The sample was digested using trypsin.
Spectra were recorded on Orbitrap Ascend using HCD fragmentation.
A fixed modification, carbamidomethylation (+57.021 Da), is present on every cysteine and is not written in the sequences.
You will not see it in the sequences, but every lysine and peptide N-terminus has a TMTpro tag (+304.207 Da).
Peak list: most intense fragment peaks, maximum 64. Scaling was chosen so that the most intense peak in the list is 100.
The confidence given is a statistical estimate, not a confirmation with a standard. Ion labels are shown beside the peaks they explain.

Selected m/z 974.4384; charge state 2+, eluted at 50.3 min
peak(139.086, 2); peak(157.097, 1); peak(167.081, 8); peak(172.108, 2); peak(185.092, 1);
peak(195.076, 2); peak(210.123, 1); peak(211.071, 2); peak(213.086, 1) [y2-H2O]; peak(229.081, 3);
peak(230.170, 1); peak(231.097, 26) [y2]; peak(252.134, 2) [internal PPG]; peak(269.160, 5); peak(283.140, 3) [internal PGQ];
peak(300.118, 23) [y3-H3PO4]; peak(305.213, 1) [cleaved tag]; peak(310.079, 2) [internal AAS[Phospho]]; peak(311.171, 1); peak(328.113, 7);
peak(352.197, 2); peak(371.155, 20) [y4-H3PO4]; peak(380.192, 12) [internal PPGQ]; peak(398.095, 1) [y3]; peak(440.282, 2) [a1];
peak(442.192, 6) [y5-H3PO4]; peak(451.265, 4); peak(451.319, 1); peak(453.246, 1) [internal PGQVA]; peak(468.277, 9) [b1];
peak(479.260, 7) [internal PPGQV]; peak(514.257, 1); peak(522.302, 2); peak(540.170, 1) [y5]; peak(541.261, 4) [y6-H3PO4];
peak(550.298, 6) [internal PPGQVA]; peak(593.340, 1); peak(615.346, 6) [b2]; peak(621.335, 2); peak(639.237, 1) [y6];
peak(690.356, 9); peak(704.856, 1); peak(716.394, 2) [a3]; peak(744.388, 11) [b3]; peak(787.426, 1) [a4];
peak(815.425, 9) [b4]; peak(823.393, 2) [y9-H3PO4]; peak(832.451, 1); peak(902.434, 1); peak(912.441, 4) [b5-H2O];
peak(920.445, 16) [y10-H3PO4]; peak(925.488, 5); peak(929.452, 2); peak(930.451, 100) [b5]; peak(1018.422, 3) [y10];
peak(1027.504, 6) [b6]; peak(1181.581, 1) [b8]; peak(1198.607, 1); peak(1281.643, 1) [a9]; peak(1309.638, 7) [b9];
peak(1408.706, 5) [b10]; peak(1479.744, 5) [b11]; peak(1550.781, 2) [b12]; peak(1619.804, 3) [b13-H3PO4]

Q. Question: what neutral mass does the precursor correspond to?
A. 1946.862 Da, obtained as 2 × (m/z − 1.00728).

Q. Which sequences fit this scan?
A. YFEADPPGQVAAS[Phospho]PD
Probability correct: 99%